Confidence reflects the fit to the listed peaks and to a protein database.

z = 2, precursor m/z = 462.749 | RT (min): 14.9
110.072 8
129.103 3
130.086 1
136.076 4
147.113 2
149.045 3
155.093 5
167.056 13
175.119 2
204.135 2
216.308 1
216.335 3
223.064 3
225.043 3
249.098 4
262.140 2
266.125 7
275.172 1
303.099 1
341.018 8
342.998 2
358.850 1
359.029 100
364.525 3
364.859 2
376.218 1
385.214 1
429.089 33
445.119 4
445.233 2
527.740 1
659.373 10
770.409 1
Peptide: HQPVSTAGK
Conf.: 99%
Molecular formula: C39H65N13O13; Monoisotopic mass: 923.4825 Da; Share of listed intensity explained: 18%; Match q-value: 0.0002; Observed mass: 923.483 Da; Residues the ladder does not order: H1-Q2, P3-S5
Fragment matches:
110.072 8 imm(H)
129.103 3 y1-H2O
130.086 1 y1-NH3
136.076 4 n/a
147.113 2 y1
149.045 3 n/a
155.093 5 n/a
167.056 13 n/a
175.119 2 n/a
204.135 2 y2
216.308 1 n/a
216.335 3 n/a
223.064 3 n/a
225.043 3 n/a
249.098 4 b2-NH3
262.140 2 n/a
266.125 7 b2
275.172 1 y3
303.099 1 n/a
341.018 8 n/a
342.998 2 n/a
358.850 1 n/a
359.029 100 n/a
364.525 3 n/a
364.859 2 n/a
376.218 1 y4
385.214 1 y8-H2O++
429.089 33 n/a
445.119 4 n/a
445.233 2 n/a
527.740 1 n/a
659.373 10 y7
770.409 1 y8-NH3

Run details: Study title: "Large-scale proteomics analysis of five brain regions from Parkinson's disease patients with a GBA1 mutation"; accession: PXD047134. Derived from Homo sapiens. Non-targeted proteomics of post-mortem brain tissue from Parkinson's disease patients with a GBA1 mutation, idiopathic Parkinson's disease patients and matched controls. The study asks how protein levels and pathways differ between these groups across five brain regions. Recorded for this sample: material: brain tissue; clinical group: idiopathic Parkinson's disease. Peptides were produced with trypsin as the protease. Instrument and fragmentation method: Q Exactive HF, HCD.